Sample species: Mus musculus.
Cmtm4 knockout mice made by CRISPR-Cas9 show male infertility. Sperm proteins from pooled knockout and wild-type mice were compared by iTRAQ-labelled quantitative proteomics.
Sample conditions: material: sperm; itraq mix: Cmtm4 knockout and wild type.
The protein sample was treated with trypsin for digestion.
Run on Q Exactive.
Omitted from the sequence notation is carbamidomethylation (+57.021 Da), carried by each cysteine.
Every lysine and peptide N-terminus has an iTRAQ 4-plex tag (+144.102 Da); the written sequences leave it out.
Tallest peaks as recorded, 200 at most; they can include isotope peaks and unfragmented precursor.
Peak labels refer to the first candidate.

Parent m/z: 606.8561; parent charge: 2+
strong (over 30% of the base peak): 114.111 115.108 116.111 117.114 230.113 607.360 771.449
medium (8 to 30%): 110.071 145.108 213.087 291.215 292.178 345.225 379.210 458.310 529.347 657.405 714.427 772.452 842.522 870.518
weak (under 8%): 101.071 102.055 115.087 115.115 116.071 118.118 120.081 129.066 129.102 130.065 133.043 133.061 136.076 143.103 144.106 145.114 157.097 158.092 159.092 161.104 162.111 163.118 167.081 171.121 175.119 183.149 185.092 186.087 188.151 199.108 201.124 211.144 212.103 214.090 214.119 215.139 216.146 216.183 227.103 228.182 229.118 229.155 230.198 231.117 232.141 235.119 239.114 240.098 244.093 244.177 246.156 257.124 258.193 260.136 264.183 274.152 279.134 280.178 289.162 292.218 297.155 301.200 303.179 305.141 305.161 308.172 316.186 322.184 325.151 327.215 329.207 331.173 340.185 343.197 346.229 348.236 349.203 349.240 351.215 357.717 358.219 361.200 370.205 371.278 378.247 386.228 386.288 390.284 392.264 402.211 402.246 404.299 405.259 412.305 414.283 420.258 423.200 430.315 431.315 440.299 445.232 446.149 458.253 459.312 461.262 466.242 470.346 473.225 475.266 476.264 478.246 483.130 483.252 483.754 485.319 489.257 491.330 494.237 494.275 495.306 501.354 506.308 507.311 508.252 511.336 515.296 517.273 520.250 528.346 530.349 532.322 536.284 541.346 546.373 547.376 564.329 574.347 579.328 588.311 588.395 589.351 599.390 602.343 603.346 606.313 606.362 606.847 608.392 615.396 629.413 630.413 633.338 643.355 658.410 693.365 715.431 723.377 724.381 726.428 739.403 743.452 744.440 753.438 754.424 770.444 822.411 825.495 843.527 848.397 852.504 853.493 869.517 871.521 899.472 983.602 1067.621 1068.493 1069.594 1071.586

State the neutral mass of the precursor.
The m/z less the proton mass (1.00728), all multiplied by 2, is 1211.698 Da.

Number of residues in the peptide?
11 residues in total.

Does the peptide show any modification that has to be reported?
None.

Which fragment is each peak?
* 133.061 = y1
* 230.113 = y2
* 343.197 = y3
* 244.177 = b1
* 345.225 = b2
* 458.310 = b3
* 529.347 = b4
* 657.405 = b5
* 714.427 = b6
* 771.449 = b7
* 870.518 = b8
* 983.602 = b9
* 212.103 = y2-18
* 213.087 = y2-17
* 327.215 = b2-18
* 440.299 = b3-18
* 511.336 = b4-18
* 753.438 = b7-18
* 754.424 = b7-17
* 852.504 = b8-18
* 853.493 = b8-17
* 216.183 = a1
* 430.315 = a3
* 501.354 = a4
* 629.413 = a5
* 743.452 = a7
* 842.522 = a8
* 129.102 = int(GV-28)
* 157.097 = int(GV)
* 158.092 = int(QG-28)
* 183.149 = int(LP-28)
* 186.087 = int(QG)
* 211.144 = int(LP)
* 214.119 = int(GGV)
* 215.139 = int(TI)
* 257.124 = int(AQG)
* 101.071 = immonium Q
* 145.108 = tag ion
* 114.111 = reporter ion
* 115.108 = reporter ion
* 115.115 = reporter ion
* 116.111 = reporter ion
* 117.114 = reporter ion
* 118.118 = reporter ion+i
* 214.090 = y2-17+i
* 231.117 = y2+i
* 346.229 = b2+i
* 431.315 = a3+i
* 459.312 = b3+i
* 530.349 = b4+i
* 630.413 = a5+i
* 658.410 = b5+i
* 715.431 = b6+i
* 772.452 = b7+i
* 843.527 = a8+i
* 871.521 = b8+i

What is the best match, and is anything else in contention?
{"VTIAQGGVLPN": "confident, 99%"}

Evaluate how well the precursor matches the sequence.
Error -1.6 ppm vs. calculated m/z 606.8571.

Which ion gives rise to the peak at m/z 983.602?
m/z 983.602, ion b9, the first 9 residues (VTIAQGGVL), charge 1+.